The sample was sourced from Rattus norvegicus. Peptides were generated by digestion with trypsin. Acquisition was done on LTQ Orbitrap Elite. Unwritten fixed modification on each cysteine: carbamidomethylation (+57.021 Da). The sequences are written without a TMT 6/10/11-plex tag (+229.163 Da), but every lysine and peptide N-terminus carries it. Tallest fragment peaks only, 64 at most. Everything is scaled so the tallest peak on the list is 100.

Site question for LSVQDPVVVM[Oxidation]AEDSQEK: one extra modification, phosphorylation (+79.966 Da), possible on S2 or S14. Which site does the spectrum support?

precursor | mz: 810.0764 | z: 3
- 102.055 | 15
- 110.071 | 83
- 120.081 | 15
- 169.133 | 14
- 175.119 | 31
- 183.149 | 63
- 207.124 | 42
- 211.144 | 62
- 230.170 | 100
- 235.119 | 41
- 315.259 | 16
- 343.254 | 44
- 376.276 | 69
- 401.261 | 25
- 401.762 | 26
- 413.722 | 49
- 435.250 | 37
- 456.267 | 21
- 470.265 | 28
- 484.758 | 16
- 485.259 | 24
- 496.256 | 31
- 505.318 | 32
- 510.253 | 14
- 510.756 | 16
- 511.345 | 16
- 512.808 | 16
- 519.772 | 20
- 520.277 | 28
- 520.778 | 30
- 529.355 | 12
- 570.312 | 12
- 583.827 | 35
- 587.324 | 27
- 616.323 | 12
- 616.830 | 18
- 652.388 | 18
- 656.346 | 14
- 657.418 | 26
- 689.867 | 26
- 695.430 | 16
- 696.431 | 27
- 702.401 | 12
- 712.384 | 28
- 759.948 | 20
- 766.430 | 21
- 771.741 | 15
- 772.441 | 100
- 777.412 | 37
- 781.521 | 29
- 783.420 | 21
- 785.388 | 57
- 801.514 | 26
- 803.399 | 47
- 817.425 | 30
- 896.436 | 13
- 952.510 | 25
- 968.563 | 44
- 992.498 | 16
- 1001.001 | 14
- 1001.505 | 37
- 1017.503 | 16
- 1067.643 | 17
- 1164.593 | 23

Result: site S14, LSVQDPVVVM[Oxidation]AEDS[Phospho]QEK. The evidence from b4 at 657.418, b5 at 772.441 and b7 at 968.563 fits S14 and not S2.

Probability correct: 99%
Identified fragments: cleaved tag 230.170, b5 772.441, y1 376.276, b7 968.563, b1 343.254, precursor-H3PO4+++ 777.412, y2 505.318, y5-H3PO4 817.425, b4 657.418, y7-H3PO4 1017.503, b3-H2O 511.345, a1 315.259, imm E 102.055, b3 529.355, y4-H3PO4 702.401